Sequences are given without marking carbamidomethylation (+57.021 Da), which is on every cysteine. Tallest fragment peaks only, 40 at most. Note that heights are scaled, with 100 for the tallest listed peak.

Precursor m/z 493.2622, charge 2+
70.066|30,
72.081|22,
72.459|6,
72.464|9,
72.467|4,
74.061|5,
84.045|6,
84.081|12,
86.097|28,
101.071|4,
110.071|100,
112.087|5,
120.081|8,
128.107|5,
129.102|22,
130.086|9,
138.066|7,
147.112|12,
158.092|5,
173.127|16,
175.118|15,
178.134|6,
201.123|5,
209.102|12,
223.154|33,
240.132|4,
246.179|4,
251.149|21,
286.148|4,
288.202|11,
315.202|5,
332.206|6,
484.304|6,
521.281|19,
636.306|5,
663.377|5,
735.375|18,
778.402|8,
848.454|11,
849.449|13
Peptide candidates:
  HLVDAFQR (99%)
Calculated monoisotopic mass: 984.5141 Da
Mass error: -4.3 ppm
Bond coverage: 5 of 7
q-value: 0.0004
Protein match: Metallo-beta-lactamase superfamily hydrolase (NITMOv2_0029, A0A0K2G6B3)
Protein positions: 130-137
Species: Nitrospira moscoviensis
Residues whose order the peaks leave open: A5-Q7
Interpreted peaks:
ion	m/z
immonium V	72.081
immonium Q-NH3	84.045
immonium L/I	86.097
immonium Q	101.071
immonium H	110.071
immonium R-NH3	112.087
immonium F	120.081
y1-NH3	158.092
y1	175.118
a2	223.154
b2	251.149
y2-NH3	286.148
b3-H2O	332.206
y4	521.281
y5	636.306
y6	735.375
y7	848.454

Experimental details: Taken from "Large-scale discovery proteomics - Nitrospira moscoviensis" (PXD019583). Organism: Nitrospira moscoviensis. The sample: run type: fraction series; strain: M-1; genome: NZ_CP011801.1; material: cells; medium: NOB mineral salts medium with nitrite; setting: membrane bioreactor, steady state; extract: soluble protein fraction, high pH reversed-phase fractionated; fraction: high pH fraction 8. Digestion enzyme: trypsin. These spectra were measured on Q Exactive.